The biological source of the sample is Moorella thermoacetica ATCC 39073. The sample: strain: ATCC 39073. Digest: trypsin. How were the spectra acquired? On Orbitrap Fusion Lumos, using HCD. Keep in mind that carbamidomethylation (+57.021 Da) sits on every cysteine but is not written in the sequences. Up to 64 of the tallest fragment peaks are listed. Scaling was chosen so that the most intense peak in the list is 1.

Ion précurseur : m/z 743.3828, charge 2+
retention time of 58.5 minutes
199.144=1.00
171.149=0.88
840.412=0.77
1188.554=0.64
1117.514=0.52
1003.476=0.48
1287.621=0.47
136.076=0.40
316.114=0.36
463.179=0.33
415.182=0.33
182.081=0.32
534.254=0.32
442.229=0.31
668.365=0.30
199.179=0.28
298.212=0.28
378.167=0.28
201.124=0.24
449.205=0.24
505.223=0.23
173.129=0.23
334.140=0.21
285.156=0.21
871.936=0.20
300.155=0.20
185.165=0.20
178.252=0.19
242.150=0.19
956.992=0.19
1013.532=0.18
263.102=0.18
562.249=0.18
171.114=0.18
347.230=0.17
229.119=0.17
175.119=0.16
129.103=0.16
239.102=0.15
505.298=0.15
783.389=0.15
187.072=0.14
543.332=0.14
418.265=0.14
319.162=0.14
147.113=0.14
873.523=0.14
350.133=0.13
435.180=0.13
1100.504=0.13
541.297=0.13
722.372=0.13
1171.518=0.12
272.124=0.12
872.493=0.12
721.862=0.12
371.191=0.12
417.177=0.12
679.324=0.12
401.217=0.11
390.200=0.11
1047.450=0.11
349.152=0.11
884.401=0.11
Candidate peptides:
1. VVVANYGDYSASLK (confidence 0.99)
PTMs: none
Elemental formula: C67H104N16O22
Calculated monoisotopic mass: 1484.7511 Da
Intensity explained: 51%
Bond coverage: 11 of 13
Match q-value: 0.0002
Taxon: Moorella thermoacetica
Residues whose order the peaks leave open: S12-L13
Peak labels:
* 199.144 = b2
* 171.149 = a2
* 840.412 = y8
* 1188.554 = y11
* 1117.514 = y10
* 1003.476 = y9
* 1287.621 = y12
* 136.076 = immonium Y
* 668.365 = y6
* 298.212 = b3
* 201.124 = int SL
* 173.129 = int SL-CO
* 285.156 = int VAN
* 171.114 = int VA
* 347.230 = y3
* 129.103 = y1-H2O
* 505.298 = y5
* 783.389 = y7
* 418.265 = y4
* 147.113 = y1
* 1100.504 = y10-NH3
* 1171.518 = y11-NH3
* 349.152 = int ANY